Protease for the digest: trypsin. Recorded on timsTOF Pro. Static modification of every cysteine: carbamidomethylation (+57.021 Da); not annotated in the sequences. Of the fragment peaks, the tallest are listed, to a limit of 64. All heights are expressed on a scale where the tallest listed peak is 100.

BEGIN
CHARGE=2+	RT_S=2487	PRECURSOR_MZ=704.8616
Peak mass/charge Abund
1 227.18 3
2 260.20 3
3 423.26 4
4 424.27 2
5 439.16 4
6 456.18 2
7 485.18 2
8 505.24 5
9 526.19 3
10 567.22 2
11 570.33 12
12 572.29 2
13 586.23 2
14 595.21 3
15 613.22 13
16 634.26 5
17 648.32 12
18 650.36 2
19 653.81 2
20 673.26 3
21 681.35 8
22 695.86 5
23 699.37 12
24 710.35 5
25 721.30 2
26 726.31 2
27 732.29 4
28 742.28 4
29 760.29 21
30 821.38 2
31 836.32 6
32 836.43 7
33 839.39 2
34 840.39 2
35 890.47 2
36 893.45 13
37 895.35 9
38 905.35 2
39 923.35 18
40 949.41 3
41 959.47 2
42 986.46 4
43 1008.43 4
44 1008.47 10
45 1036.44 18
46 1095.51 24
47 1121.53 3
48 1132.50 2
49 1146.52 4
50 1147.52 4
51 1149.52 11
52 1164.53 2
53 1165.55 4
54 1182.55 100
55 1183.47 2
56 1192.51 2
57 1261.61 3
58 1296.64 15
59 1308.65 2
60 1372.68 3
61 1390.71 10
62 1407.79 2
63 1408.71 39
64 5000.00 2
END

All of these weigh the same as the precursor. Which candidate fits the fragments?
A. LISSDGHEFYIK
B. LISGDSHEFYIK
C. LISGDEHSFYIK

LISSDGHEFYIK (A). Series b and y, matched ions: 15 for A, 13 for B and 10 for C.

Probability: 0.99
Marked peaks: 227.18 -> b2; 260.20 -> y2; 423.26 -> y3; 439.16 -> int. DGHE; 570.33 -> y4; 648.32 -> y11^2+; 681.35 -> y5-H2O; 695.86 -> precursor-H2O^2+; 699.37 -> y5; 710.35 -> b7; 821.38 -> b8-H2O; 836.43 -> y6; 839.39 -> b8; 840.39 -> b8 isotope; 893.45 -> y7; 986.46 -> b9; 1008.47 -> y8; 1095.51 -> y9; 1121.53 -> a10; 1149.52 -> b10; 1164.53 -> y10-H2O; 1182.55 -> y10; 1408.71 -> precursor